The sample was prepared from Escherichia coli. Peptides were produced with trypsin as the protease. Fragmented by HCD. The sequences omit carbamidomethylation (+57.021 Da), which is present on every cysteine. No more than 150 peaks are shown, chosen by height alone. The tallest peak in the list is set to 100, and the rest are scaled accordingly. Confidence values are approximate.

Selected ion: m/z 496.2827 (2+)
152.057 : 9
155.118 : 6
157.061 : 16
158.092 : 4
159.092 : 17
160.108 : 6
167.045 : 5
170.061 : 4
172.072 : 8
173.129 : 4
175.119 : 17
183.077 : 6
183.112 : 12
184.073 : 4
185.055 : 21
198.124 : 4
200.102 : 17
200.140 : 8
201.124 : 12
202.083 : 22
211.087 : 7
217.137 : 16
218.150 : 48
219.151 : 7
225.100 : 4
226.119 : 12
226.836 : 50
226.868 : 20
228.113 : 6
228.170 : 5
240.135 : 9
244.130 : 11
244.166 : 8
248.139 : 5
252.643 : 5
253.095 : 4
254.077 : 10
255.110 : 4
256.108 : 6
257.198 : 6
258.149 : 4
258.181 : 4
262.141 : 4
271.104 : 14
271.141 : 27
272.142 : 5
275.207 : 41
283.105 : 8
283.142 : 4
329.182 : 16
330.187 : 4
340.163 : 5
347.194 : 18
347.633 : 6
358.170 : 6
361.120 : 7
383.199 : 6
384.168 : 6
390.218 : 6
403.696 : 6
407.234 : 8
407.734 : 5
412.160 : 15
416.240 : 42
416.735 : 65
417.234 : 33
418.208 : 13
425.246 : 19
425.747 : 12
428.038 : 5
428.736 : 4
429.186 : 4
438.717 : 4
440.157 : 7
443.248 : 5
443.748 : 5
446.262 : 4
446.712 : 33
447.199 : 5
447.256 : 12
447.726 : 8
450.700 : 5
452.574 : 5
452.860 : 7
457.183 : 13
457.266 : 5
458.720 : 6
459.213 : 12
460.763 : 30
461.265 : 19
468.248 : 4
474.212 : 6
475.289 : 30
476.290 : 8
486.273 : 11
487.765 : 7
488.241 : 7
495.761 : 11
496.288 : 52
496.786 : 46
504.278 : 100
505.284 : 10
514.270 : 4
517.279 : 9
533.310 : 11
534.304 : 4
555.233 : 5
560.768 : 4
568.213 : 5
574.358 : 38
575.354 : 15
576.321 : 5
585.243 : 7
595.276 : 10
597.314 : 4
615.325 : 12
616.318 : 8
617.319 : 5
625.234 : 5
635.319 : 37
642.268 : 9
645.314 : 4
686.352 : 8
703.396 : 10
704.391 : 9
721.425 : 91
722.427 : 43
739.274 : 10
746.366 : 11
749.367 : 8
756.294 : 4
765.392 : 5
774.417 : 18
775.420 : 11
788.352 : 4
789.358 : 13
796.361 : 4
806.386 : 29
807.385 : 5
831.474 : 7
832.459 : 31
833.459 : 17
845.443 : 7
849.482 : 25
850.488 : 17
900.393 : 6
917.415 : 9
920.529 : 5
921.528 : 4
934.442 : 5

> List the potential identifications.
AAQFVKEAK
Match probability: 0.99

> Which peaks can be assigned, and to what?
200.140 = y2-H2O | 201.124 = y2-NH3 | 218.150 = y2 | 219.151 = y2 isotope | 271.141 = b3 | 272.142 = b3 isotope | 329.182 = y3-H2O | 330.187 = y3-H2O isotope | 347.194 = y3 | 416.240 = y7-H2O 2+ | 416.735 = y7-NH3 2+ | 417.234 = y7-NH3 2+ isotope | 418.208 = b4 | 425.246 = y7 2+ | 425.747 = y7 2+ isotope | 460.763 = y8 2+ | 461.265 = y8 2+ isotope | 475.289 = y4 | 476.290 = y4 isotope | 487.765 = prec-NH3 2+ | 517.279 = b5 | 574.358 = y5 | 721.425 = y6 | 722.427 = y6 isotope | 774.417 = b7 | 775.420 = b7 isotope | 831.474 = y7-H2O | 832.459 = y7-NH3 | 833.459 = y7-NH3 isotope | 849.482 = y7 | 850.488 = y7 isotope | 920.529 = y8 | 921.528 = y8 isotope

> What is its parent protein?
Phosphocarrier protein HPr (ptsH, P0AA06), residues 19 to 27.

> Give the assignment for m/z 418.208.
The peak at m/z 418.208 comes from b4, that is, the first 4 residues (AAQF), charge 1+.